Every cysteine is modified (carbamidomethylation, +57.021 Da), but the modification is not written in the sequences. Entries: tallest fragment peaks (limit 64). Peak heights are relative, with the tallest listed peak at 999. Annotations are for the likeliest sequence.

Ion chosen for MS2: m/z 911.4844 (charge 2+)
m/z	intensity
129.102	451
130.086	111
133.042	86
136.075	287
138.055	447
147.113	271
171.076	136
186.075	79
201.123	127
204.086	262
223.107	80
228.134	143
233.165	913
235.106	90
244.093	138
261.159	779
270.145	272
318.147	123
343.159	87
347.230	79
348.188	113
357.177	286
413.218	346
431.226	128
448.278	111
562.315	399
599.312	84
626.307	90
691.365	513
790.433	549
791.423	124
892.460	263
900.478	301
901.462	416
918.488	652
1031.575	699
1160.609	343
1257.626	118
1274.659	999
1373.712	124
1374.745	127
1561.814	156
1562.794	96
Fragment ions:
y1: 147.11
y3: 347.23
y4: 448.28
y5: 562.32
y6: 691.37
y7: 790.43
y8: 918.49
y9: 1031.58
y10: 1160.61
y11: 1274.66
y12: 1373.71
y14: 1561.81
b2: 261.16
b3: 348.19
b14: 1562.79
y1-H2O: 129.10
y1-NH3: 130.09
y8-H2O: 900.48
y8-NH3: 901.46
y11-NH3: 1257.63
b4-H2O: 431.23
a2: 233.17
internal-TV: 201.12
internal-QV: 228.13
internal-FS: 235.11
internal-NE: 244.09
internal-VNE: 343.16
internal-NEI: 357.18
Proposed peptides:
* LFSTVNEIQVENTSLK 99%
Modified residues: none | Molecular formula: C80H132N20O28 | Bond coverage: 14 of 15 | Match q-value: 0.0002 | Stretches of unproven order: L1-F2

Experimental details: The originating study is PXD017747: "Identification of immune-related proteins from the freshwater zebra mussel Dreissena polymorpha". Taxonomy: Dreissena polymorpha. Proteins were cut into peptides with trypsin. MS/MS acquired on Q Exactive HF.